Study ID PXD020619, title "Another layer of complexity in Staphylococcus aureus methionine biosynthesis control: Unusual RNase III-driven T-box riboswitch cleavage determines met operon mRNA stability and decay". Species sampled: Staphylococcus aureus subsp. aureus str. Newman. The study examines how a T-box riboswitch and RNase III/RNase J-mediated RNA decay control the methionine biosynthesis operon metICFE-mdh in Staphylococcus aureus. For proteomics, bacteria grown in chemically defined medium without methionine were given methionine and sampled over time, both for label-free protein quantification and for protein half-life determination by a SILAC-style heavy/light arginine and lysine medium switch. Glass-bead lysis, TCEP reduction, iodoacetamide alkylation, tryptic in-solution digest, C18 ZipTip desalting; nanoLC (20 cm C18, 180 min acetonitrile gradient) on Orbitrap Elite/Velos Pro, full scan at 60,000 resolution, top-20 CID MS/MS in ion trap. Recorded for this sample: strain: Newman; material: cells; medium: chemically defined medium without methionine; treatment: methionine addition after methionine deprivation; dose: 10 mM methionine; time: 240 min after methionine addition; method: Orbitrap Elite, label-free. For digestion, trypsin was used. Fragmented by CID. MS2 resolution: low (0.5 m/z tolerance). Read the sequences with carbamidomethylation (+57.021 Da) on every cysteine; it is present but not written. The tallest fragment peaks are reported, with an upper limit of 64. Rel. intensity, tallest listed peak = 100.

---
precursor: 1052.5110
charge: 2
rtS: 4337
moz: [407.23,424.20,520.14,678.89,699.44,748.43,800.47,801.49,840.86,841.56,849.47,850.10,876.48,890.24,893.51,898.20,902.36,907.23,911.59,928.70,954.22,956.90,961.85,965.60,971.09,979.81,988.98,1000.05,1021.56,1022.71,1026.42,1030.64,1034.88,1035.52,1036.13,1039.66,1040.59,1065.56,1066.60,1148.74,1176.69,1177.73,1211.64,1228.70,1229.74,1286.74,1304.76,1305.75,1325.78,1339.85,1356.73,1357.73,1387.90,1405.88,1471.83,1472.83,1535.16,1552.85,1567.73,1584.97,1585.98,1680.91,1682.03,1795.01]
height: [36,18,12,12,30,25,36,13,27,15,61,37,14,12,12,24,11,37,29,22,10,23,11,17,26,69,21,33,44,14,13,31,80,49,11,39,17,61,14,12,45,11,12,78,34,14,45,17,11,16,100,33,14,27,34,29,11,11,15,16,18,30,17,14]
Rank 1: YQDLLDKYHQTFQNYK 99%
Modifications: none; Backbone bonds with an ion: 13 of 15; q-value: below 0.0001; Protein match: DNA repair protein RecN (recN, A0A0H3KCW4); Position in protein: 155-170; Organism: Staphylococcus aureus
Ion assignments:
407.23,b3
424.20,y3
678.89,y10^2
699.44,y5
748.43,b6
800.47,y6
801.49,y6 iso1
849.47,y13^2
876.48,b7
898.20,b14^2 or y14-H2O^2
907.23,y14^2
911.59,y7-NH3
928.70,y7
979.81,b15^2
1021.56,b8-H2O
1022.71,b8-H2O iso1
1039.66,b8
1040.59,b8 iso1
1065.56,y8
1066.60,y8 iso1
1176.69,b9
1177.73,b9 iso1
1211.64,y9-NH3
1228.70,y9
1229.74,y9 iso1
1286.74,b10-H2O
1304.76,b10
1305.75,b10 iso1
1356.73,y10
1357.73,y10 iso1
1405.88,b11
1471.83,y11
1472.83,y11 iso1
1552.85,b12
1584.97,y12
1585.98,y12 iso1
1680.91,b13
1682.03,b13 iso1
1795.01,b14 or y14-H2O